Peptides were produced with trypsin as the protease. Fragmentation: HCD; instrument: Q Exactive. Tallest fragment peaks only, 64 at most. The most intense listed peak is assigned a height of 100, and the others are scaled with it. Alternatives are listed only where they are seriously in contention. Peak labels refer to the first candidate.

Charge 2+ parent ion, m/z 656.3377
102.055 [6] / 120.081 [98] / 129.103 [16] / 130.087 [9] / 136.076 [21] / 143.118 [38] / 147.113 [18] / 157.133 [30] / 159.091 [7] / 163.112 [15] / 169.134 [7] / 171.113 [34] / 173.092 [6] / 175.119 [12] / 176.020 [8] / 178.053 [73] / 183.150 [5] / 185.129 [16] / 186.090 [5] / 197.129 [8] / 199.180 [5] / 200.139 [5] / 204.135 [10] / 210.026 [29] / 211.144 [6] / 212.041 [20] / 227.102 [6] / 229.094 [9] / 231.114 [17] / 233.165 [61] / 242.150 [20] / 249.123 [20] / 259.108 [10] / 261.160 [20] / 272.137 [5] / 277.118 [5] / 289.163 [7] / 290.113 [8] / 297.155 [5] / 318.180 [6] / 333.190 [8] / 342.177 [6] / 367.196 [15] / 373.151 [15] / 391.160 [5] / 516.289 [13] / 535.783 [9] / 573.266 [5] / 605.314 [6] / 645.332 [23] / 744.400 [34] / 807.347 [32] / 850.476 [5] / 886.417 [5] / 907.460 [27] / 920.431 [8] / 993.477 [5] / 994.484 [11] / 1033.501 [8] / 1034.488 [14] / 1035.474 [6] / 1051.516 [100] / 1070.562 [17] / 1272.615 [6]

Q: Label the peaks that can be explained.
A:
175.119  y1
289.163  y2
516.289  y4
645.332  y5
744.400  y6
907.460  y7
1051.516  y9
261.160  b2
318.180  b3
272.137  y2-17
1033.501  y9-18
1034.488  y9-17
233.165  a2
143.118  internal LG-28
171.113  internal LG
342.177  internal NLN
102.055  immonium E
120.081  immonium F
136.076  immonium Y

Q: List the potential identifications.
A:
1. FLGSYVENLNR (prob. 0.99)

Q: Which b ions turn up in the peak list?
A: b2 and b3.